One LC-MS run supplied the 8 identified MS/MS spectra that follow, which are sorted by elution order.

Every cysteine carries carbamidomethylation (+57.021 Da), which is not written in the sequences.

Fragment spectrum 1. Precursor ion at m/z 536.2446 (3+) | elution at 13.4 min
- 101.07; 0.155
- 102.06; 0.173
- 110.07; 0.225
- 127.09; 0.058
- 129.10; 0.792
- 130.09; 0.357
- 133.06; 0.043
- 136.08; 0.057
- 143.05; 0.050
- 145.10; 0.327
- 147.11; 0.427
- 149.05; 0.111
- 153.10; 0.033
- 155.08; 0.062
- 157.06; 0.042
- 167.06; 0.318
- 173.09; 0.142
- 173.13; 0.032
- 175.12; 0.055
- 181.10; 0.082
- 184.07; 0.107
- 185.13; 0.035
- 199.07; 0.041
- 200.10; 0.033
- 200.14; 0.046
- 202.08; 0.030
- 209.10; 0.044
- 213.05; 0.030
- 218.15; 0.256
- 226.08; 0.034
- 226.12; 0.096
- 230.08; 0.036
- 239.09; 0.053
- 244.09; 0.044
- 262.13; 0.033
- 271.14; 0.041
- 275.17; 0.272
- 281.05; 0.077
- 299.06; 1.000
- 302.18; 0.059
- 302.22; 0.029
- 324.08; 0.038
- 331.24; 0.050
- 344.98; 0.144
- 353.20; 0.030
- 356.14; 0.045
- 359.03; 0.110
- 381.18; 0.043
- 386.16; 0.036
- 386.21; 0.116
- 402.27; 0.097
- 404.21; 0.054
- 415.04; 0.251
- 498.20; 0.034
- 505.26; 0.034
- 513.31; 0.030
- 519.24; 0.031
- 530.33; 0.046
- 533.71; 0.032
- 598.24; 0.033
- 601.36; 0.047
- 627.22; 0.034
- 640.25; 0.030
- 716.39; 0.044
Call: TAAHM(+15.99)SEM(+15.99)DAQAIAK, 0.99
Fragment matches:
| m/z | ion |
|---|---|
| 129.10 | y1-H2O |
| 147.11 | y1 |
| 130.09 | y1-NH3 |
| 145.10 | a2 |
| 218.15 | y2 |
| 110.07 | imm. H |
| 102.06 | imm. E |
| 101.07 | imm. Q |
| 173.09 | b2 |
| 402.27 | y4 |
| 226.12 | b3-H2O |
| 155.08 | b2-H2O |
| 331.24 | y3 |
| 601.36 | y6 |
| 200.14 | y2-H2O |
| 530.33 | y5 |
| 356.14 | internal AHM(+15.99) |
| 716.39 | y7 |
| 381.18 | b4 |
| 271.14 | internal AQA |
| 353.20 | a4 |
| 513.31 | y5-NH3 |

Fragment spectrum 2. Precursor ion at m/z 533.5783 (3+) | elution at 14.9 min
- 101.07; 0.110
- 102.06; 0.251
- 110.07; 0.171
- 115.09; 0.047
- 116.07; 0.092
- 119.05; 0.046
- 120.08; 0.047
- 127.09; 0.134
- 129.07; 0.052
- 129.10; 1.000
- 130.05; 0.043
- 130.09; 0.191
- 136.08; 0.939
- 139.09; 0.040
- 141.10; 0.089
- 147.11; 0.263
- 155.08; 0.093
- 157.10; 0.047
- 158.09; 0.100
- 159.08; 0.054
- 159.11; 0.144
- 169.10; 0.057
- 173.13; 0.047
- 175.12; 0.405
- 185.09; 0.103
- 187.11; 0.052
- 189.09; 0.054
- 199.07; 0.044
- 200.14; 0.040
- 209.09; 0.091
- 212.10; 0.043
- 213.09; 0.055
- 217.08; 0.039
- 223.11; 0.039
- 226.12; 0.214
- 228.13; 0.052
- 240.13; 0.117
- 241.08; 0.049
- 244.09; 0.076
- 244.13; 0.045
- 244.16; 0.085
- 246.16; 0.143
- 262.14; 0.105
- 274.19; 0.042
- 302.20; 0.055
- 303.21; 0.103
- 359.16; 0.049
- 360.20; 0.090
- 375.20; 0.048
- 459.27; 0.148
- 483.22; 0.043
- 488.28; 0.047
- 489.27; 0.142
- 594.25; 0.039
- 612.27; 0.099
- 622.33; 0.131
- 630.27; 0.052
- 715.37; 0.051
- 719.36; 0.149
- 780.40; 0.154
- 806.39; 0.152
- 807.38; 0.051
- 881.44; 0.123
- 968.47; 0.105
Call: EKGGEEYSTENLDK, 0.90
Fragment matches:
| m/z | ion |
|---|---|
| 129.10 | y1-H2O |
| 136.08 | imm. Y |
| 147.11 | y1 |
| 102.06 | a1 |
| 130.09 | y1-NH3 |
| 806.39 | y7 |
| 719.36 | y6 |
| 489.27 | y4 |
| 240.13 | b2-H2O |
| 262.14 | y2 |
| 612.27 | b6-H2O |
| 244.09 | internal GGE |
| 630.27 | b6 |
| 244.13 | y2-H2O |
| 483.22 | b5-H2O |
Likely interfering peptide: VSTGTYVANR, 2+, precursor 534.28. Ions: y1 175.12, b2 187.11, y3 360.20, y4 459.27, y5 622.33, y7 780.40, y8 881.44

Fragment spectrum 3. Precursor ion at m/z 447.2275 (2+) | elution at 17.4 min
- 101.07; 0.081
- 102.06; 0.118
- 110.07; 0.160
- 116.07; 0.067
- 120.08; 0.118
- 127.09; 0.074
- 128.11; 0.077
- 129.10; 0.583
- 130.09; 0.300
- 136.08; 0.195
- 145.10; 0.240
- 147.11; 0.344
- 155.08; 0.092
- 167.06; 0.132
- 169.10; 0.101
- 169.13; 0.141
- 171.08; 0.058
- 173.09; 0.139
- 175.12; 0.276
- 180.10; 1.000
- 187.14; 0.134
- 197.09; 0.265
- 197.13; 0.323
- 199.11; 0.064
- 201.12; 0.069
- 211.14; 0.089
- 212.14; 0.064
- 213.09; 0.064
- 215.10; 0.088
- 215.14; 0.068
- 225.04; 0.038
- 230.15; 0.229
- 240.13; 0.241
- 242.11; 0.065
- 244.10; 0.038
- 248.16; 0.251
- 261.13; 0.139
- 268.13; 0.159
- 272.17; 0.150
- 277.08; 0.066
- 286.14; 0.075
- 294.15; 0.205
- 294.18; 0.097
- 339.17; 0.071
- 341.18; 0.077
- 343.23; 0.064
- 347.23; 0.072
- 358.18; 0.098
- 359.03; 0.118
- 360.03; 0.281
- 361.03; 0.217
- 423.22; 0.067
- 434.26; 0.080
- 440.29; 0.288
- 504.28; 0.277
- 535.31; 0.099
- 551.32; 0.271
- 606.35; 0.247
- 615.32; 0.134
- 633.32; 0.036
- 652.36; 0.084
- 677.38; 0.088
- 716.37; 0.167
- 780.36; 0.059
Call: LM(+15.99)EPLM(+15.99)K, 0.90
Fragment matches:
| m/z | ion |
|---|---|
| 129.10 | y1-H2O |
| 147.11 | y1 |
| 197.13 | b2-CH4SO |
| 130.09 | y1-NH3 |
| 440.29 | y4-CH4SO |
| 504.28 | y4 |
| 230.15 | y2-CH4SO |
| 294.15 | y2 |
| 261.13 | b2 |
| 615.32 | y5-H2O |
| 102.06 | imm. E |
| 423.22 | b4-CH4SO |
| 343.23 | y3-CH4SO |
| 780.36 | y6 |
| 633.32 | y5 |

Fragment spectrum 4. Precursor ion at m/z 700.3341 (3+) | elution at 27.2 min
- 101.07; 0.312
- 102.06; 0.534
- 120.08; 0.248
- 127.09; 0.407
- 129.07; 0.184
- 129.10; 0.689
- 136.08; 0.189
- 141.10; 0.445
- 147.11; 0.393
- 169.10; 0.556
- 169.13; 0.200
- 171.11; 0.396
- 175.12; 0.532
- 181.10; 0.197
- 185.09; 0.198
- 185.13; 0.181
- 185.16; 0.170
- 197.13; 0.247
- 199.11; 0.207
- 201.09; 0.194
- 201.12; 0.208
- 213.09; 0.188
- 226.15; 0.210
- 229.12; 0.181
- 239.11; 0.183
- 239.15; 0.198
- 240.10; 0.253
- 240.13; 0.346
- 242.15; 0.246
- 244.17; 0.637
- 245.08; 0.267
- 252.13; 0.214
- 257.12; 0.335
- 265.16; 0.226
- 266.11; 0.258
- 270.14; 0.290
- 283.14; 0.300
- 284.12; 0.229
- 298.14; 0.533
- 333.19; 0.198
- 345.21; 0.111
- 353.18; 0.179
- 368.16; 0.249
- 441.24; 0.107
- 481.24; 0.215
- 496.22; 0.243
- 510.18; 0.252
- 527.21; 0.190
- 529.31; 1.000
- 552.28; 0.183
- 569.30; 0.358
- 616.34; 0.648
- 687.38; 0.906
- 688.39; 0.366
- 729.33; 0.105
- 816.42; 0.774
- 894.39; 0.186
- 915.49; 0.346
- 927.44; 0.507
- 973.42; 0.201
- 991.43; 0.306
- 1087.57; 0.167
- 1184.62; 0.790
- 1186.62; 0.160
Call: LAQQQIEPAEPTM(+15.99)ADDTPK, 0.90
Fragment matches:
| m/z | ion |
|---|---|
| 129.10 | y1-H2O |
| 244.17 | y2 |
| 102.06 | imm. E |
| 927.44 | y9-CH4SO |
| 147.11 | y1 |
| 569.30 | b5 |
| 101.07 | imm. Q |
| 991.43 | y9 |
| 496.22 | y9(2+) |
| 226.15 | y2-H2O |
| 973.42 | y9-H2O |
| 894.39 | y8 |
| 552.28 | b5-NH3 |
| 185.13 | b2 |
| 345.21 | y3 |
| 441.24 | b4 |

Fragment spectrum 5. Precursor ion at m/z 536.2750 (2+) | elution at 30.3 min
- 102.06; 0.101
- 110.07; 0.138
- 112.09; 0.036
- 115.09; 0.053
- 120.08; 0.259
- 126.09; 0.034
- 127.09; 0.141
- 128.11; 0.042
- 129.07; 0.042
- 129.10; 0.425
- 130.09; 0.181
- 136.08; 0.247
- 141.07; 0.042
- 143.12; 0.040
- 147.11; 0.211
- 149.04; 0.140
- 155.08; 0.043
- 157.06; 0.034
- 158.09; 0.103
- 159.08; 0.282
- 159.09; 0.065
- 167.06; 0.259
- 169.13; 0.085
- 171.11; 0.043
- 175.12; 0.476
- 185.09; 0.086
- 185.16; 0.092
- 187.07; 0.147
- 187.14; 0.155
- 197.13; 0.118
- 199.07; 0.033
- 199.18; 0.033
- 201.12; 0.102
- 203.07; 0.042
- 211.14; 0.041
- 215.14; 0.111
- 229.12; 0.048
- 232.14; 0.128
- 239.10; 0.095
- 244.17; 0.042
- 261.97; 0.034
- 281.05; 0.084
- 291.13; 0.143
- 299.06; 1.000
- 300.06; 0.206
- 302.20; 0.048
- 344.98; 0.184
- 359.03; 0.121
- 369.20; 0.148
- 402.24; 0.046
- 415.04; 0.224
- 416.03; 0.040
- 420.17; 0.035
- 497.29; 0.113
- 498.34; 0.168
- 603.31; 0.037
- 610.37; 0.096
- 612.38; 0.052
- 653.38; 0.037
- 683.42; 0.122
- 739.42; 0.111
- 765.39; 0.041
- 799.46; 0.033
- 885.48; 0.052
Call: DASDANPLIR, 0.99
Fragment matches:
| m/z | ion |
|---|---|
| 175.12 | y1 |
| 159.08 | a2 |
| 187.07 | b2 |
| 683.42 | y6 |
| 158.09 | y1-NH3 |
| 612.38 | y5 |
| 885.48 | y8 |
| 112.09 | imm. R-NH3 |

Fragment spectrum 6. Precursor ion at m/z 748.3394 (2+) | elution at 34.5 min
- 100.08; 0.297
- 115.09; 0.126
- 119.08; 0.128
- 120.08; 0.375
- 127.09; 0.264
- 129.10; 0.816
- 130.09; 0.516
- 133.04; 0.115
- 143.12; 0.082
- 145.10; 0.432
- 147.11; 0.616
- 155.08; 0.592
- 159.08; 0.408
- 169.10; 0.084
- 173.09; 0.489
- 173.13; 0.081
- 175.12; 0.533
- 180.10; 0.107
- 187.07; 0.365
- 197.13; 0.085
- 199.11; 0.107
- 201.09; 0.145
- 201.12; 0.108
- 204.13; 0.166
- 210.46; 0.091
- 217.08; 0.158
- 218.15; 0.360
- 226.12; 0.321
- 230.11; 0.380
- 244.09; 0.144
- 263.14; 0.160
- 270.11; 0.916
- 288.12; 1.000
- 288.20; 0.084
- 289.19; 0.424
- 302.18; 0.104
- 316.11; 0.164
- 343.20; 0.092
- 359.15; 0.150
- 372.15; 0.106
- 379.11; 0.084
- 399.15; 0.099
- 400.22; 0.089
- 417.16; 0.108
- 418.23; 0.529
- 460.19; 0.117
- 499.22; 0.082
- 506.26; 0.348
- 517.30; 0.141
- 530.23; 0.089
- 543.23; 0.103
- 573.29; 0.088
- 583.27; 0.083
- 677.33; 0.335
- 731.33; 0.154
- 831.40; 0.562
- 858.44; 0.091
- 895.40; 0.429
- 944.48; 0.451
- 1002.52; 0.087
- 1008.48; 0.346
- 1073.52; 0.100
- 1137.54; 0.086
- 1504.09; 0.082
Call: ATDAELM(+15.99)ACVEAAK, 0.99
Fragment matches:
| m/z | ion |
|---|---|
| 288.12 | b3 |
| 270.11 | b3-H2O |
| 129.10 | y1-H2O |
| 147.11 | y1 |
| 155.08 | b2-H2O |
| 831.40 | y8-CH4SO |
| 418.23 | y4 |
| 130.09 | y1-NH3 |
| 173.09 | b2 |
| 944.48 | y9-CH4SO |
| 145.10 | a2 |
| 895.40 | y8 |
| 289.19 | y3 |
| 159.08 | internal DA-CO |
| 187.07 | internal DA |
| 218.15 | y2 |
| 1008.48 | y9 |
| 677.33 | y6 |
| 316.11 | internal DAE |
| 217.08 | internal TD |
| 731.33 | y7-NH3 |
| 359.15 | b4 |
| 201.09 | internal AE |
| 517.30 | y5 |
| 133.04 | imm. C(cam) |
| 201.12 | y2-NH3 |
| 1073.52 | y10-CH4SO |
| 400.22 | y4-H2O |
| 379.11 | internal M(+15.99)AC |
| 583.27 | b6-H2O |

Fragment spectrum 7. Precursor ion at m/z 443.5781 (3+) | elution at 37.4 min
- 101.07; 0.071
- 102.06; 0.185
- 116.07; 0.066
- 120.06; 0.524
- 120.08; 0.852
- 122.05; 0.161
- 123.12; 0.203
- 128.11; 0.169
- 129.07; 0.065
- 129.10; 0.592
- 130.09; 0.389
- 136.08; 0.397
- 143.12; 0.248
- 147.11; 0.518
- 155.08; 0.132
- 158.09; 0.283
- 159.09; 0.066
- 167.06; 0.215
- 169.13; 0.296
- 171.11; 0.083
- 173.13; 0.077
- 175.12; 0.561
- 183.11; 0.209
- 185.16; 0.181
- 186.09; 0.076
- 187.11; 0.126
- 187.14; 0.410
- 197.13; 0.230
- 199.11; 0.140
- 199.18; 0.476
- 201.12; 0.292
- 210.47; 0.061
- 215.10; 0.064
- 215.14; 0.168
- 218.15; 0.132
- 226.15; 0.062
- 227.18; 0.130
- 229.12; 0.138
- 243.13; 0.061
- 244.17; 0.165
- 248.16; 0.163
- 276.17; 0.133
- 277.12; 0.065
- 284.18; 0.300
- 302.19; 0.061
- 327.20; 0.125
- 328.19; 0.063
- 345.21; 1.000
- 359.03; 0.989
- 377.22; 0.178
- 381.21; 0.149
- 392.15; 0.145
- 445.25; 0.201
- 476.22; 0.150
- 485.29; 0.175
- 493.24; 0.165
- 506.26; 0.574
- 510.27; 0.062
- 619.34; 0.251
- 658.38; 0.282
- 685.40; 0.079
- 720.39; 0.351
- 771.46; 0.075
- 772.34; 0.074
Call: NAGPVAVTIETTR, 0.99
Fragment matches:
| m/z | ion |
|---|---|
| 506.26 | y4 |
| 175.12 | y1 |
| 720.39 | y6 |
| 158.09 | a2 |
| 619.34 | y5 |
| 102.06 | imm. E |
| 377.22 | y3 |
| 493.24 | b6-NH3 |
| 276.17 | y2 |
| 186.09 | b2 |
| 510.27 | b6 |

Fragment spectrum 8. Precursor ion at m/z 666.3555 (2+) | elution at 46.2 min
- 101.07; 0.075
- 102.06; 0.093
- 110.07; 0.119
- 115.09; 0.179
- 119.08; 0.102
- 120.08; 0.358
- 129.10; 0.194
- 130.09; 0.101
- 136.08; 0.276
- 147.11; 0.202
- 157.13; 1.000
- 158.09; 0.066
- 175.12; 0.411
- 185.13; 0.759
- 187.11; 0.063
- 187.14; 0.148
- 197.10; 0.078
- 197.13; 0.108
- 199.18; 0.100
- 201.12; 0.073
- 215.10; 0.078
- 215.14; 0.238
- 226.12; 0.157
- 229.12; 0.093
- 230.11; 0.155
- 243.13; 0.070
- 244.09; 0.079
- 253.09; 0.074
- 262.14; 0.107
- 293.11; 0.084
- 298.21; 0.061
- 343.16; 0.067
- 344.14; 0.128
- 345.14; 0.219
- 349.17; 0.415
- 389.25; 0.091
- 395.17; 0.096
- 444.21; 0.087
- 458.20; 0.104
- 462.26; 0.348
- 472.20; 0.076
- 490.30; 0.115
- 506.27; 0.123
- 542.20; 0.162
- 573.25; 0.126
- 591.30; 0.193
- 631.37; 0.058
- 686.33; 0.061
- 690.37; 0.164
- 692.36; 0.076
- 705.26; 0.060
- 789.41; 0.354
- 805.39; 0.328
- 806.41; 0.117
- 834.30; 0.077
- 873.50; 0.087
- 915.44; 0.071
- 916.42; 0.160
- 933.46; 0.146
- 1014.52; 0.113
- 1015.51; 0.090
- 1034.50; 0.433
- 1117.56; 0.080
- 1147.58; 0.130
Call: ALITQDVEISDK, 0.99
Fragment matches:
| m/z | ion |
|---|---|
| 157.13 | a2 |
| 185.13 | b2 |
| 1034.50 | y9 |
| 349.17 | y3 |
| 462.26 | y4 |
| 805.39 | y7 |
| 215.14 | internal IT |
| 345.14 | internal TQD |
| 147.11 | y1 |
| 129.10 | y1-H2O |
| 591.30 | y5 |
| 690.37 | y6 |
| 916.42 | y8-NH3 |
| 230.11 | internal TQ |
| 187.14 | internal IT-CO |
| 933.46 | y8 |
| 1147.58 | y10 |
| 344.14 | internal DVE |
| 197.13 | internal IT-H2O |
| 262.14 | y2 |
| 130.09 | y1-NH3 |
| 229.12 | internal VE |
| 102.06 | imm. E |
| 444.21 | internal TQDV |
| 244.09 | internal QD |
| 215.10 | internal DV |
| 472.20 | internal QDVE |
| 101.07 | imm. Q |
| 201.12 | internal IS |
| 915.44 | y8-H2O |
| 243.13 | internal EI |
| 343.16 | internal QDV |
| 187.11 | internal DV-CO |
| 298.21 | b3 |
Likely interfering peptide: HDAAM(+15.99)YEFPQPSDTTIR, 3+, precursor 665.63. Ions: y1 175.12, b2 253.09, y3 389.25, b4 395.17, y4 490.30, b5 542.20, y6 692.36, b6 705.26, y7 789.41, b7 834.30, y9 1014.52

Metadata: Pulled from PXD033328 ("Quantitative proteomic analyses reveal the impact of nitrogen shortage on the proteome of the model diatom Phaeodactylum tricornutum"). Species sampled: Phaeodactylum tricornutum. The study provides a reference proteome of the model diatom Phaeodactylum tricornutum under nitrogen shortage. Cells were grown for 7 days in triplicate flasks in nitrogen-rich (10N10P) or nitrate-free (00N10P) artificial seawater medium, and proteomes were compared by label-free quantitative proteomics. Proteolysis was carried out with trypsin. Spectra were acquired by HCD fragmentation; the instrument was Q Exactive HF.